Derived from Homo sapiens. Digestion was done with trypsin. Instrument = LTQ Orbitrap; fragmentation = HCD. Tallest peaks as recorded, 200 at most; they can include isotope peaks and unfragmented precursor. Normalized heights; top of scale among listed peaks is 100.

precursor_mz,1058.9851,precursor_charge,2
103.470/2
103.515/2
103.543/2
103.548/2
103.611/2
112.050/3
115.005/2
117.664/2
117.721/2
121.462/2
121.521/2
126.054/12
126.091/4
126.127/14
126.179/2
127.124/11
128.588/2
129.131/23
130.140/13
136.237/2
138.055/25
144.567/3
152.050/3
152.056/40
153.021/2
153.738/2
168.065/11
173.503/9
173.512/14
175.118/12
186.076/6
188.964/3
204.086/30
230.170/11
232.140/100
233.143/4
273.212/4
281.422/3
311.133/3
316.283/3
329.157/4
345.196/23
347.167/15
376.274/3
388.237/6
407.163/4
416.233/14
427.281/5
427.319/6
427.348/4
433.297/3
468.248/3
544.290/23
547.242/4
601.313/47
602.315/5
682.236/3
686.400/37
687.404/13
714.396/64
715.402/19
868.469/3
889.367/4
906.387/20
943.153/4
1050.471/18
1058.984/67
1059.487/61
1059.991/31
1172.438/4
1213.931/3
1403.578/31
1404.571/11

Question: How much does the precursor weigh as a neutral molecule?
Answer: Evaluating 2 × (m/z − 1.00728) gives 2115.956 Da.

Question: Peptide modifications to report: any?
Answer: Yes, the peptide has a TMT 6/10/11-plex tag on the N-terminus and deamidation on N19.

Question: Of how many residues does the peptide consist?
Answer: It has 21 residues.

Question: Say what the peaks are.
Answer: [(175.12, "y1 +R"), (232.14, "y2 +G"), (347.17, "y3 +N[Deamidated]"), (547.24, "y5 +AE"), (906.39, "y9"), (1403.58, "y16"), (345.20, "b1 +[TMT6plex]-D"), (416.23, "b2 +A"), (544.29, "b3 +Q"), (601.31, "b4 +G"), (714.40, "b5 +L"), (868.47, "b7 +PG"), (329.16, "y3-H2O"), (889.37, "y9-NH3"), (388.24, "a2"), (686.40, "a5"), (1050.47, "parent-NH3²⁺"), (1058.98, "parent²⁺"), (230.17, "intact tag"), (126.13, "reporter"), (127.12, "reporter"), (129.13, "reporter"), (130.14, "reporter"), (233.14, "y2 13C"), (602.32, "b4 13C"), (687.40, "a5 13C"), (715.40, "b5 13C"), (1059.49, "parent²⁺ 13C"), (1059.99, "parent²⁺ 13C2"), (1404.57, "y16 13C")]

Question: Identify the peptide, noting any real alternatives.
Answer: {"[TMT6plex]-DAQGLPGGGGGDNSGTAEN[Deamidated]GR": "99%"}

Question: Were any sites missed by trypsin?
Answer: No.

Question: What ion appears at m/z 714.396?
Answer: Assignment for m/z 714.396: b5, i.e. the first 5 residues (DAQGL), charge 1+.